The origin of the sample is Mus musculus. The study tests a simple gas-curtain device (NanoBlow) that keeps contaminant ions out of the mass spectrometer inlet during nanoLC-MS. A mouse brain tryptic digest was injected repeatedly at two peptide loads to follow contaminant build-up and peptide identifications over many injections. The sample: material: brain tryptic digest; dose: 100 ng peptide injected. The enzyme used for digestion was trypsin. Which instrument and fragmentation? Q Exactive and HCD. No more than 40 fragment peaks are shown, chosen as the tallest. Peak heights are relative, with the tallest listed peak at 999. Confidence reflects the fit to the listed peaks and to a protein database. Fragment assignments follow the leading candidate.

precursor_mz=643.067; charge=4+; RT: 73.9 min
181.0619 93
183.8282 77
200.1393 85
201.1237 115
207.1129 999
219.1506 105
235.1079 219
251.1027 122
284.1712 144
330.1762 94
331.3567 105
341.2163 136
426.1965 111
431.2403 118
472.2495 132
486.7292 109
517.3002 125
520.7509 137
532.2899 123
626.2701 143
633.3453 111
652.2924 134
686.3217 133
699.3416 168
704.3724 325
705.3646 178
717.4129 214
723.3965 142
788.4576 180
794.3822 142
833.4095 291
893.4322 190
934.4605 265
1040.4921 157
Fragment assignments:
y2 284.1712
y3 431.2403
y4 532.2899
y6 704.3724
y7 833.4095
y8 934.4605
b2 235.1079
a2 207.1129
Match: AYGNLGNTHYLLGNFTEATTFHK (0.90)
PTMs: none
Calculated mass: 2568.2397 Da
Intensity explained: 42%
Backbone bonds with an ion: 7 of 22
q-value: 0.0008
Source protein: G-protein-signaling modulator 1 (Gpsm1, Q6IR34)
Location: 208-230
Observed mass: 2568.239 Da
Stretches of unproven order: A1-Y2, G3-F15, A18-T19, H22-K23